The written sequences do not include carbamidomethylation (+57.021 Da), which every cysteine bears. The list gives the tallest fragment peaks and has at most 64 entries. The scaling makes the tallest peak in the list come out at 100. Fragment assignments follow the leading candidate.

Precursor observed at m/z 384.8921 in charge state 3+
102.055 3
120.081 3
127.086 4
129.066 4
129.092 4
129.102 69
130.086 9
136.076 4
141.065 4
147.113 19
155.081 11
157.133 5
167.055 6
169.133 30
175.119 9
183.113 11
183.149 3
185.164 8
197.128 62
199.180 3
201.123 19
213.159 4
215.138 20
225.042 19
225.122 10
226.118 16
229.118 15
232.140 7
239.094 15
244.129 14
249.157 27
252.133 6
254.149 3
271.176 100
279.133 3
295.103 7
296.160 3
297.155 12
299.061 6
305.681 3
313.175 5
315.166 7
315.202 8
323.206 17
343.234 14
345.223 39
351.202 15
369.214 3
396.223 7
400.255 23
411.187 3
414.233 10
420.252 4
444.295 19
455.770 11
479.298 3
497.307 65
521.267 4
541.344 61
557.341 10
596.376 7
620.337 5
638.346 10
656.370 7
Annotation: 102.055 -> a1, 129.102 -> y1-18, 130.086 -> y1-17, 147.113 -> y1, 215.138 -> a2, 225.122 -> b2-18, 249.157 -> y5^2, 252.133 -> internal PGP, 254.149 -> internal VPG, 296.160 -> b3-18, 315.166 -> internal ADK, 343.234 -> y3, 351.202 -> internal VPGP, 400.255 -> y4, 411.187 -> b4-18, 414.233 -> internal ADKV, 420.252 -> y8^2, 455.770 -> y9^2, 497.307 -> y5, 596.376 -> y6, 638.346 -> b6-18
Hits:
#1 ELADKVPGPVK, near certain, 99%
PTMs: none; Formula: C52H89N13O16; Calculated mass: 1151.6550 Da; Mass error: -0.5 ppm; Backbone bonds with an ion: 7 of 10; Taxon: Marchantia polymorpha; Observed mass: 1151.654 Da

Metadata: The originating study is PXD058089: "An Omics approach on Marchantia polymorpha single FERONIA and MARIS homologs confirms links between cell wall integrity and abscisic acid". This sample is of Marchantia polymorpha origin. Experimental condition: run type: fraction series; material: thallus with rhizoids; pooled conditions: Tak-1, Tak-2, Mpfer-1, Mpmri-1; extract: strong cation exchange fractionation; fraction: SCX fraction 7. The peptides come from proteins digested with trypsin. Fragmentation: HCD; instrument: Q Exactive Plus.